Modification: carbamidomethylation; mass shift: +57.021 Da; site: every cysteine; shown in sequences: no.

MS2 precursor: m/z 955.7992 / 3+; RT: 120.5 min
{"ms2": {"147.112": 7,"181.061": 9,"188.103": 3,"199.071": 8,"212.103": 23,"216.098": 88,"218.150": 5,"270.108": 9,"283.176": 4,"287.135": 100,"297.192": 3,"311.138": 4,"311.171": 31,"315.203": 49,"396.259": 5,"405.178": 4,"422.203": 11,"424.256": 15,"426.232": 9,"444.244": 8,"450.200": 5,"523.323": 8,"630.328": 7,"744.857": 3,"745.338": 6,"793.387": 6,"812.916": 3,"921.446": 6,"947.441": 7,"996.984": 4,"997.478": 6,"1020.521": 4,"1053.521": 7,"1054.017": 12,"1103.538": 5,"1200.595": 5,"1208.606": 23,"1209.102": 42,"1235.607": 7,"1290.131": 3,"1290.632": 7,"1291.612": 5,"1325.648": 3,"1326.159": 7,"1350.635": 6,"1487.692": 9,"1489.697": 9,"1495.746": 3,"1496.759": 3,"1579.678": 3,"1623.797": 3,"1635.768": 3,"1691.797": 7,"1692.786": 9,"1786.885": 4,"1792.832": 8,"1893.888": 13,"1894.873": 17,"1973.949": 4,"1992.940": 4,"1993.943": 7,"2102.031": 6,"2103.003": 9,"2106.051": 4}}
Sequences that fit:
#1 SQAYPNVLVTTGFHDSQVQYWEPAK (confidence 99%)
Error: -0.4 ppm | Cleavages seen: 19 of 24 | Organism: Bdellovibrio bacteriovorus | Order taken from the database: S1-Q2, P5-V7, G12-F13, S16-Q17
Annotation:
147.112: y1+
188.103: a2+
199.071: b2-NH3+
212.103: int. PN
216.098: b2+
218.150: y2+
270.108: b3-NH3+
287.135: b3+
297.192: y3-H2O+
311.171: int. PNV
315.203: y3+
422.203: a4+
424.256: int. PNVL
426.232: y4-H2O+
444.244: y4+
450.200: b4+
523.323: int. PNVLV
630.328: y5+
793.387: y6+
921.446: y7+
947.441: y16++
996.984: y17++
997.478: y17++ 13C
1020.521: y8+
1053.521: y18++
1054.017: y18++ 13C
1208.606: y21++
1209.102: y21++ 13C
1235.607: y10+
1290.131: y22++
1290.632: y22++ 13C
1325.648: y23++
1326.159: y23++ 13C
1350.635: y11+
1487.692: y12+
1691.797: y14+
1692.786: y14+ 13C
1792.832: y15+
1893.888: y16+
1992.940: y17+
1993.943: y17+ 13C
2106.051: y18+

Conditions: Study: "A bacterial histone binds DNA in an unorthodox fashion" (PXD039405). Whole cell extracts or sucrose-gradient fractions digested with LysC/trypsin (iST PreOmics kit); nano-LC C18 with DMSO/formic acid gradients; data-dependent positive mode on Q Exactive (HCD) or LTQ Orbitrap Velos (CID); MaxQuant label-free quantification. Experimental condition: organism: Bdellovibrio bacteriovorus; material: cells; extract: whole cell extract; method: Q Exactive, HCD, 120 min gradient. Proteins were digested with trypsin. Precursor fragmentation: HCD.